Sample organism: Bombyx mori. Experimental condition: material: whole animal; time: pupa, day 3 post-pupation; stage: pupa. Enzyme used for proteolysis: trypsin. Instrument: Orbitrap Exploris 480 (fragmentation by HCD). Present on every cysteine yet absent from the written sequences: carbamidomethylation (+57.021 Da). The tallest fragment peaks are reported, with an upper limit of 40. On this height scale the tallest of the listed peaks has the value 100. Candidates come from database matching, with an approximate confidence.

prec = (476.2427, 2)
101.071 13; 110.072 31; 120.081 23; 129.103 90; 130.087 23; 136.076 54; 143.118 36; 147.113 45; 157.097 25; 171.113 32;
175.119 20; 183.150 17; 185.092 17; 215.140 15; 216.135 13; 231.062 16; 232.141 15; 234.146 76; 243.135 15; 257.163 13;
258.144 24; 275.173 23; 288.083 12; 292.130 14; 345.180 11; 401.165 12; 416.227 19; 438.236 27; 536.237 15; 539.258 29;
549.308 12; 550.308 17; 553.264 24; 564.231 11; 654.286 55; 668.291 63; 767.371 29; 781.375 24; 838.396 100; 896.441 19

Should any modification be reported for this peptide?
Negative.

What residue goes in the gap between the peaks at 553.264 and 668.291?
Here the gap is 115.027, a match for aspartate (D) with its residue mass of 115.027.

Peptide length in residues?
The peptide has 8 residues.

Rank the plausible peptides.
  LGIDDYQK (confidence 0.99)

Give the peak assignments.
101.071 immonium Q
129.103 y1-H2O
130.087 y1-NH3
136.076 immonium Y
143.118 a2
147.113 y1
171.113 b2
231.062 internal DD
257.163 y2-H2O
258.144 y2-NH3
275.173 y2
292.130 internal YQ
401.165 internal GIDD
438.236 y3
536.237 y4-NH3
553.264 y4
668.291 y5
781.375 y6
838.396 y7